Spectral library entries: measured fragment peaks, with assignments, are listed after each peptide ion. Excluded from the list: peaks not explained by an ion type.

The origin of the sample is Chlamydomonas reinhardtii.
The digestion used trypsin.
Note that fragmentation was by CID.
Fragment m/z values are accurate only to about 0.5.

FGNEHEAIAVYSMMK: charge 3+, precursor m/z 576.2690
'380.01': 1713 = y6^2
'415.48': 1135 = y7^2
'449.97': 2791 = b8^2
'471.70': 3595 = y8^2
'485.69': 5855 = b9^2
'534.85': 2237 = b10^2
'659.38': 10000 = y5
'660.34': 3247 = y5 13C
'758.40': 5029 = y6
'759.35': 1927 = y6 13C
'762.05': 1300 = y13^2
'785.32': 1692 = b7
'786.25': 674 = b7 13C
'790.58': 1605 = y14^2
'829.43': 5394 = y7
'830.37': 2185 = y7 13C
'898.40': 2390 = b8
'899.40': 1109 = b8 13C
'969.43': 2810 = b9
'970.42': 1310 = b9 13C
'1068.48': 616 = b10
Est. probability: 0.99